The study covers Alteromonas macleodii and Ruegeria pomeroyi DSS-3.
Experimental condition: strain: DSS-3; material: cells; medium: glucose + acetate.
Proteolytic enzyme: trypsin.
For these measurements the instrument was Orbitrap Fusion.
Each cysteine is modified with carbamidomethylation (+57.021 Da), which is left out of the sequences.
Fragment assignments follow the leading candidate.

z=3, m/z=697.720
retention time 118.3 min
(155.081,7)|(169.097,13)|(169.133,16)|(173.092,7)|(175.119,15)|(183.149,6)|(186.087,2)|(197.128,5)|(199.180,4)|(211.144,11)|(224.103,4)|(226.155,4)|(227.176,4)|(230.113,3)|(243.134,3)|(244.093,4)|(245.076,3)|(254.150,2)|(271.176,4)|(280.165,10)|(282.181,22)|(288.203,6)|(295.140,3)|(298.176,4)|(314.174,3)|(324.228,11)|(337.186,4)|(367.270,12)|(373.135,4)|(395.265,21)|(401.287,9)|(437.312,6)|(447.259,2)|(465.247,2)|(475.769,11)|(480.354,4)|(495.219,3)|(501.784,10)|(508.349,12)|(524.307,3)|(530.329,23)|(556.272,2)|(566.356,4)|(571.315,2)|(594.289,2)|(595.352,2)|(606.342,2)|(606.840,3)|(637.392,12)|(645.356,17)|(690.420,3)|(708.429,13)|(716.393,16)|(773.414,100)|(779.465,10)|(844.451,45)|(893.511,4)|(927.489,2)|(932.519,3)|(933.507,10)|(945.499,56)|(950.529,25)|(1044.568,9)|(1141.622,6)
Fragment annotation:
175.12: y1 +R
288.20: y2 +L
401.29: y3 +I
530.33: y4 +E
645.36: y5 +D
716.39: y6 +A
773.41: y7 +G
844.45: y8 +A
945.50: y9 +T
1044.57: y10 +V
1141.62: y11 +P
571.32: y11++
169.10: b2 +AP
282.18: b3 +L
395.27: b4 +I
508.35: b5 +I
637.39: b6 +E
708.43: b7 +A
779.47: b8 +A
893.51: b9 +N
950.53: b10 +G
271.18: y2-NH3
314.17: y5-H2O++
927.49: y9-H2O
690.42: b7-H2O
932.52: b10-H2O
933.51: b10-NH3
367.27: a4
480.35: a5
155.08: int GP
169.13: int PV-CO
173.09: int TA
183.15: int PL-CO
186.09: int AN
197.13: int PV
199.18: int LI-CO
211.14: int PL
227.18: int LI
230.11: int TAG
243.13: int IE
244.09: int GAD
245.08: int DE
254.15: int GPV
280.17: int PVT-H2O
298.18: int PVT
324.23: int PLI
373.14: int GADE
437.31: int PLII
566.36: int PLIIE
Candidates:
#1 APLIIEAANGPVTAGADEILR (confidence 0.99)
Modified residues: none; Molecular formula: C92H155N25O30; Monoisotopic mass: 2090.1372 Da; Intensity explained: 91%; Bond coverage: 19 of 20; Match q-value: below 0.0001; Protein: Glutamate dehydrogenase (SPO1743, Q5LSM4); Precursor neutral mass: 2090.138 Da; Order not shown by the fragments: A1-P2